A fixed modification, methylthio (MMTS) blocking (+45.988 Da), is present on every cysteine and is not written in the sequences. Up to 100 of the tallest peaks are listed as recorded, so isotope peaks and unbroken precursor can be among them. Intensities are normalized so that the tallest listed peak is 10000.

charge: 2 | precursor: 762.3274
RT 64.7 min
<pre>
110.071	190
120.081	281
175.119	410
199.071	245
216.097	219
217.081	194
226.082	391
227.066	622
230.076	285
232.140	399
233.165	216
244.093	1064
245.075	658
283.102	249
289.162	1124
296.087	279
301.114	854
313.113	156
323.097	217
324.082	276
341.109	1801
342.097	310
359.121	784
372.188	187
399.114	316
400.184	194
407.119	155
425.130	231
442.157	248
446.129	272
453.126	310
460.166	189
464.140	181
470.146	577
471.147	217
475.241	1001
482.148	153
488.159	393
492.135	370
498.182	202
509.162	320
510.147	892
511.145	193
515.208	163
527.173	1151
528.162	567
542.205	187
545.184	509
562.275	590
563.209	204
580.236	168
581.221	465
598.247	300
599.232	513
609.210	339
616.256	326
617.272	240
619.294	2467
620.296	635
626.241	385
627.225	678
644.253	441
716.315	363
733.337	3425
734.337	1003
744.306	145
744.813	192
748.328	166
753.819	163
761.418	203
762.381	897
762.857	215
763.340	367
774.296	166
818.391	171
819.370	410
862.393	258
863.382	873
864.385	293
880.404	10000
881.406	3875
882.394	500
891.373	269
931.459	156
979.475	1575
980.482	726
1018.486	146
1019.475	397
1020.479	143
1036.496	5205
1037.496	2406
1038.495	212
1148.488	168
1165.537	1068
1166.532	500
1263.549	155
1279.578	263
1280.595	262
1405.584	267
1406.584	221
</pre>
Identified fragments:
y1 +R	175.119
y2 +G	232.140
y3 +G	289.162
y4 +W	475.241
y5 +S	562.275
y6 +G	619.294
y7 +N	733.337
y8 +F	880.404
y9 +V	979.475
y10 +G	1036.496
y11 +E	1165.537
y12 +N	1279.578
b2 +ED	245.075
b3 +N	359.121
b4 +E	488.159
b5 +G	545.184
b6 +V	644.253
y7-NH3	716.315
y8-H2O	862.393
y8-NH3	863.382
y10-H2O	1018.486
y10-NH3	1019.475
b2-H2O	227.066
b3-H2O	341.109
b3-NH3	342.097
b5-H2O	527.173
b5-NH3	528.162
b6-H2O	626.241
b6-NH3	627.225
b7-NH3	774.296
a2	217.081
a4	460.166
a6	616.256
parent-NH3^2+	753.819
internal-NE-CO	216.097
internal-NE-H2O	226.082
internal-DN	230.076
internal-NE	244.093
internal-NEG-H2O	283.102
internal-NEG	301.114
internal-NEGV	400.184
immonium F	120.081
y6 M+1	620.296
y7 M+1	734.337
y8-NH3 M+1	864.385
y8 M+1	881.406
y9 M+1	980.482
y10-NH3 M+1	1020.479
y10 M+1	1037.496
y10 M+2	1038.495
y11 M+1	1166.532
Best match: EDNEGVFNGSWGGR
How sure: confident, 99%
PTMs: none | Calculated monoisotopic mass: 1522.6437 Da | Share of listed intensity explained: 79% | Bond coverage: 12 of 13 | Order not shown by the fragments: E1-D2

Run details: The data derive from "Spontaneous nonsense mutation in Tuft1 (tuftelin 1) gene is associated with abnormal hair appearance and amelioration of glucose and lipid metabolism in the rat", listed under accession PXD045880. Organism: Rattus norvegicus. Experimental condition: strain: BXH6 recombinant inbred; material: liver; genotype: wild type. The protease here was trypsin. How were the spectra acquired? On Orbitrap Exploris 480, using HCD.